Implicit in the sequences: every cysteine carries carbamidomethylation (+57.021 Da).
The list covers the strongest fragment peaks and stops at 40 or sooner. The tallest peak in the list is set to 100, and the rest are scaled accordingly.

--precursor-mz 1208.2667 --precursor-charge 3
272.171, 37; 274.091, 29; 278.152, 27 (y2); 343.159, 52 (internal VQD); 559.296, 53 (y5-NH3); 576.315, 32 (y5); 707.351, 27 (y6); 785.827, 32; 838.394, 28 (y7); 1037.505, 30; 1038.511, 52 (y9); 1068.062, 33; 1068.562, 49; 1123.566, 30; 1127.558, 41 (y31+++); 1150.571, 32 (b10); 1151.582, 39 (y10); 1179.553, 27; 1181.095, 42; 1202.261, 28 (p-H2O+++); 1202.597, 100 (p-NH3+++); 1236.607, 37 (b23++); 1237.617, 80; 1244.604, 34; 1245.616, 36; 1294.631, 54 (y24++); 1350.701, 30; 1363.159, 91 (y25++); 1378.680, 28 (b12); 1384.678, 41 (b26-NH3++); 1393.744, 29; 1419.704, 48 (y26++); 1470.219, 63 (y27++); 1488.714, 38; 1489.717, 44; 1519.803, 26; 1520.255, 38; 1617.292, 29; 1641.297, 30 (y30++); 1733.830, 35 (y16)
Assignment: EIVQDVTLHDLDVANARPQGGQDILSMMGQLMK
Probability correct: 90%
PTMs: none; Theoretical neutral mass: 3621.7953 Da; Explained intensity: 57%; Backbone bonds with an ion: 15 of 32; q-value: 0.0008; From protein: RuvB-like helicase (RUVBL1, A0A671W2D9); Location: 284-316; Organism: Sparus aurata; Neutral mass: 3621.778 Da; Order not fixed by the main ion series: E1-I2, Q4-V6, L11-D12, V13-R17, P18-D23, L25-S26, G29-L31, M32-K33

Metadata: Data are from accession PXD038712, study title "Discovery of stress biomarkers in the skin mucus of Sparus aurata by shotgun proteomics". The sample derives from Sparus aurata. Experimental condition: material: skin mucus; treatment: hypoxia. Digestion of the proteins employed trypsin. Data were collected on Q Exactive.